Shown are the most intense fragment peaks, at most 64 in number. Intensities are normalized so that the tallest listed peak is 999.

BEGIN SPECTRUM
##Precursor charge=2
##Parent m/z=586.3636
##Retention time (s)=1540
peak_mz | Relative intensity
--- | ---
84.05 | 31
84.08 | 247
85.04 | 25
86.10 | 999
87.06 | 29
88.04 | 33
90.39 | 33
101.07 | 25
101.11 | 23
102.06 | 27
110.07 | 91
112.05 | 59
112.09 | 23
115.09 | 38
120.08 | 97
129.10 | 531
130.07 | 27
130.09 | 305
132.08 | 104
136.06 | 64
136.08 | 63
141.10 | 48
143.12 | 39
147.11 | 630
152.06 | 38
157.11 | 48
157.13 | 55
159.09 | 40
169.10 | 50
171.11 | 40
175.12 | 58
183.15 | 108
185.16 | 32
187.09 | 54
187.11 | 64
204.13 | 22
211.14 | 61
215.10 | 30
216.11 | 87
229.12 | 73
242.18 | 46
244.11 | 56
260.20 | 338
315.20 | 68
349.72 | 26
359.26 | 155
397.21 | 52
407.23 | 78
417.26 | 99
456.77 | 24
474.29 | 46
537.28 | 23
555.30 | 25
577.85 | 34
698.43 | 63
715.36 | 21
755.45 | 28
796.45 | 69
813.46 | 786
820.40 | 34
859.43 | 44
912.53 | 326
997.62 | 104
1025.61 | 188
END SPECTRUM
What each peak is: 147.11 is y1, 260.20 is y2, 359.26 is y3, 474.29 is y4, 417.26 is b3, 698.43 is b6, 349.72 is b6²⁺, 813.46 is b7, 407.23 is b7²⁺, 912.53 is b8, 456.77 is b8²⁺, 1025.61 is b9, 129.10 is y1-H2O, 130.09 is y1-NH3, 242.18 is y2-H2O, 997.62 is a9, 577.85 is parent-NH3²⁺, 141.10 is internal PA-CO, 169.10 is internal PA, 187.11 is internal DV-CO, 215.10 is internal DV, 229.12 is internal ID, 397.21 is internal PAID, 84.08 is imm. K-NH3, 86.10 is imm. L/I, 88.04 is imm. D, 101.11 is imm. K, 112.09 is imm. R-NH3, 120.08 is imm. F
Peptide: RIFPAIDVLK
Reliability: firm
Chemical formula: C56H94N14O13
Monoisotopic mass: 1170.7125 Da
Explained intensity: 77%
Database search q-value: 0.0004
Measured neutral mass: 1170.713 Da
Order not shown by the fragments: R1-F3, P4-I6

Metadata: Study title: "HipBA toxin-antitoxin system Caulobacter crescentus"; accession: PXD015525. Source organism: Caulobacter vibrioides NA1000. Conditions of this sample: strain: NA1000; material: cells; genotype: wild type; time: exponential phase; medium: PYE; extract: SCX fraction, IMAC phosphopeptide enrichment. Proteins were subjected to digestion with trypsin. Note that the data were acquired on Q Exactive with HCD fragmentation.